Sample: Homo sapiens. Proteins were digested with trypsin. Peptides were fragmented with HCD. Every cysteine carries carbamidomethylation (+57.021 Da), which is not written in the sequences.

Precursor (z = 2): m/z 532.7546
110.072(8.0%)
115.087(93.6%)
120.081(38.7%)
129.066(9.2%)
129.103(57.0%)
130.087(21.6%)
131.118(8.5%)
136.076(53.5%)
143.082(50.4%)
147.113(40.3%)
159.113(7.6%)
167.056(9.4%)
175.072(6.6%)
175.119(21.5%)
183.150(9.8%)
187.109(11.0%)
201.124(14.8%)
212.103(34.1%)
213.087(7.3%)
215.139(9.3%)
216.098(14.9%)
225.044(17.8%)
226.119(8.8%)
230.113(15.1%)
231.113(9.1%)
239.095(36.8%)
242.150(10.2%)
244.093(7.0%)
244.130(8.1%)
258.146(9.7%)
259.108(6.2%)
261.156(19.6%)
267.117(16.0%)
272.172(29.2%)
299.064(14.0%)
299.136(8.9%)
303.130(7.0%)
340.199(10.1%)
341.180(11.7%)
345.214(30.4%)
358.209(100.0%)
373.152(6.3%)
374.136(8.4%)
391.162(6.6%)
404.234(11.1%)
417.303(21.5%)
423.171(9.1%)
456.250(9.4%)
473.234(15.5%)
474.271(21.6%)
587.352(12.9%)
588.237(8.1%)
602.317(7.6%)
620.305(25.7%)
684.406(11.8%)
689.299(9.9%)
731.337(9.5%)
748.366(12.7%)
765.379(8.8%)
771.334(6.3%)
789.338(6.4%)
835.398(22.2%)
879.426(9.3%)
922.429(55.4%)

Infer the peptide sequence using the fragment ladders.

Precursor: m/z 532.7546; charge: 2+; neutral mass: 1063.495 Da.

The y series goes from the C-terminus, and its starting value is water plus a proton (19.018):
y1 147.113: +128.095 = K
y2 261.156: +114.043 = N
y3 358.209: +97.053 = P
y4 473.234: +115.025 = D
y5 620.305: +147.071 = F
y6 748.366: +128.061 = Q
y7 835.398: +87.032 = S
y8 922.429: +87.031 = S
Delta mass, final y ion to intact peptide (MH+): 142.07 = possibly A + A

b ions in order from the N-terminus, measured from a proton (1.007):
b? 143.082: +142.075 = possibly A + A
b? 230.113: +87.031 = S

From these steps alone: [142.075 Da]SSQFDPNK.

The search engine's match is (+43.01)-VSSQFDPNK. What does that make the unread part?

- (+43.01)-V: calculated 142.074, observed 142.075
Peptide mass: 1063.493 Da (calculated).

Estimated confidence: 0.99
Assigned peaks:
115.087,a1
120.081,imm(F)
129.103,y1-H2O
130.087,y1-NH3
143.082,b1
147.113,y1
175.072,internal-SS
212.103,b2-H2O
213.087,internal-DP
216.098,internal-SQ
230.113,b2
244.130,y2-NH3
261.156,y2
299.136,b3-H2O
303.130,internal-SSQ
340.199,y3-H2O
341.180,y3-NH3
358.209,y3
391.162,internal-QFD
473.234,y4
620.305,y5
731.337,y6-NH3
748.366,y6
835.398,y7
922.429,y8